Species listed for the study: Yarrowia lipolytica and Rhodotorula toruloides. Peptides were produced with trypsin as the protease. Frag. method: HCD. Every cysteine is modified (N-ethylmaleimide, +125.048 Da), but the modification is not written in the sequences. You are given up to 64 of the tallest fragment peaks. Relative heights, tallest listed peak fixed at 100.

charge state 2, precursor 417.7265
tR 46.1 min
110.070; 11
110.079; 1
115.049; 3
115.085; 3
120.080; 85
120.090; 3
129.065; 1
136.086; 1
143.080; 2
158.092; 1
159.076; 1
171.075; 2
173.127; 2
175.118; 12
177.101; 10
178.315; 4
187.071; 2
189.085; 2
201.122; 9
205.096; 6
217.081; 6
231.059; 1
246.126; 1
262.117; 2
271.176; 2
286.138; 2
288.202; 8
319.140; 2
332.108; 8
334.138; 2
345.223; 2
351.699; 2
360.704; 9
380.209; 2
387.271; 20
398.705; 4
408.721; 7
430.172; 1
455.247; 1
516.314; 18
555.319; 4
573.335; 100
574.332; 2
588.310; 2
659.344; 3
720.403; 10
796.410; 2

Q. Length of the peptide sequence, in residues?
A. It contains 8 residues.

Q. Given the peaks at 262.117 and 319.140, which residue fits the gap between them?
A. Difference 57.023, in line with glycine (G) (residue mass 57.021).

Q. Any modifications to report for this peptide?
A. No, nothing to report.

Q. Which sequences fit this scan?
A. GGFGEVLR, probability 0.99

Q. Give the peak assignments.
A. 115.049 b2, 120.080 imm(F), 158.092 y1-NH3, 159.076 internal GE-CO, 175.118 y1, 177.101 internal GF-CO, 187.071 internal GE, 205.096 internal GF, 262.117 b3, 271.176 y2-NH3, 286.138 internal GEV, 288.202 y2, 319.140 b4, 334.138 internal FGE, 351.699 y6-H2O²⁺, 360.704 y6²⁺, 380.209 y7-H2O²⁺, 387.271 y3, 408.721 prec-H2O²⁺, 430.172 b5-H2O, 516.314 y4, 555.319 y5-H2O, 573.335 y5, 720.403 y6

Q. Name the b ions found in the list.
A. b2, b3 and b4.

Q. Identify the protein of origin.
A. Glutamyl-tRNA(Gln) amidotransferase subunit B, mitochondrial (AAT19DRAFT_11436, A0A2S9ZWT4, Rhodotorula toruloides), residues 476 to 483 (not unique: other genes encoding it, 1).

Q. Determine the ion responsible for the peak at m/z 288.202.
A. At m/z 288.202 the ion is y2, which denotes the last 2 residues (LR), charge 1+.